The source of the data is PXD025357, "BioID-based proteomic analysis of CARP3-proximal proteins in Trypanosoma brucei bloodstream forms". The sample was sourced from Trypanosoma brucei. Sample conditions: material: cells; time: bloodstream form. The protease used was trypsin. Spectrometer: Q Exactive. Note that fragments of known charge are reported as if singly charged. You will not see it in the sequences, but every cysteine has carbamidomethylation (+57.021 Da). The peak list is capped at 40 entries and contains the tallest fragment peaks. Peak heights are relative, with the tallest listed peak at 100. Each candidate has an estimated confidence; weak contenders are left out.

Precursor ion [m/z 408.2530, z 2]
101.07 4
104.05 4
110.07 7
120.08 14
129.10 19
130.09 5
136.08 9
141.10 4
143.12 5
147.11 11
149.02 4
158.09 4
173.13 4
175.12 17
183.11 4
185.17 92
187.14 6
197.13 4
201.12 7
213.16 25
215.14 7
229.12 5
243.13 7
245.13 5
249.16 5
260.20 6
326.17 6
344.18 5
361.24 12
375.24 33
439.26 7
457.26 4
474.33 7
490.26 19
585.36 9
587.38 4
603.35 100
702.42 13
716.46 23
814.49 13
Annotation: 603.35: y5 | 185.17: a2 | 375.24: y3 | 213.16: b2 | 490.26: y4 | 175.12: y1 | 702.42: y6 | 201.12: IS internal | 245.13: y2-NH3 | 229.12: LD internal | 173.13: IS-CO internal | 158.09: y1-NH3 | 183.11: IS-H2O internal
Possible identities:
* LVLDISR, near certain
Modified residues: none; Elemental formula: C36H66N10O11; Calculated mass: 814.4913 Da; Precursor mass error: +0.2 ppm; Backbone bonds with an ion: 5 of 6; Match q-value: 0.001; Residues the ladder does not order: I5-S6